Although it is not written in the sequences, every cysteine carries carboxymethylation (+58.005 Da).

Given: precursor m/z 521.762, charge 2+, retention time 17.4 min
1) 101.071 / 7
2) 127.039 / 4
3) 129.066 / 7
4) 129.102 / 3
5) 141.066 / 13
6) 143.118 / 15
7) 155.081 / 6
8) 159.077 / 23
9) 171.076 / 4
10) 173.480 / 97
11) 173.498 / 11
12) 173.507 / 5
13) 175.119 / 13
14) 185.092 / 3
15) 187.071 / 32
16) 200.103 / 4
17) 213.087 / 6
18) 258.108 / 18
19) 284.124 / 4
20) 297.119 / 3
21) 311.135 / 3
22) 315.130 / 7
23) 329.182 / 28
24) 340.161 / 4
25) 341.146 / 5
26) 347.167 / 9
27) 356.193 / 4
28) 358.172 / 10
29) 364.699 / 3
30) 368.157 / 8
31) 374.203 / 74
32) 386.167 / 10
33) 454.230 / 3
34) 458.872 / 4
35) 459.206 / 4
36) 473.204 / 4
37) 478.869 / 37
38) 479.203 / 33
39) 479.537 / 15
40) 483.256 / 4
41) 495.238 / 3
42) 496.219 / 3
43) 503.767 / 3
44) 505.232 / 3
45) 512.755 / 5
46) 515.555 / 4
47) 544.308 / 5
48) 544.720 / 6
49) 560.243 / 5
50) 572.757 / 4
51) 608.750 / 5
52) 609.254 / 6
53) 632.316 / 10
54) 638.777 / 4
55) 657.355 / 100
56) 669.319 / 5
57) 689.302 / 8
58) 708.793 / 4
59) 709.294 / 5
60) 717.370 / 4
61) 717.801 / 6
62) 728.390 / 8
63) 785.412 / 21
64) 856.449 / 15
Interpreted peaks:
y4	374.20
y6 +GI	544.31
y7 +P(ox)	657.36
y7^2	329.18
y8 +A	728.39
y8^2	364.70
y9 +G	785.41
y10 +A	856.45
b2 +GE	187.07
b3 +A	258.11
b4 +G	315.13
b5 +A	386.17
b8 +P(ox)GI	669.32
y1-H2O	129.10
y4-H2O	356.19
b4-H2O	297.12
b5-H2O	368.16
a2	159.08
a5	358.17
precursor-H2O^2	512.76
internal-AG-CO	101.07
internal-AG	129.07
internal-P(ox)G	171.08
internal-AP(ox)	185.09
internal-AGA	200.10
internal-P(ox)GIP(ox)G	454.23
Assignment: GEAGAP(ox)GIP(ox)GGK
ID confidence: favoured, 75%
Next best: none found
Measured neutral mass: 1041.509 Da

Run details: Species: Sus scrofa. Enzymatic digestion was performed using trypsin. Analysis was carried out on Orbitrap Fusion.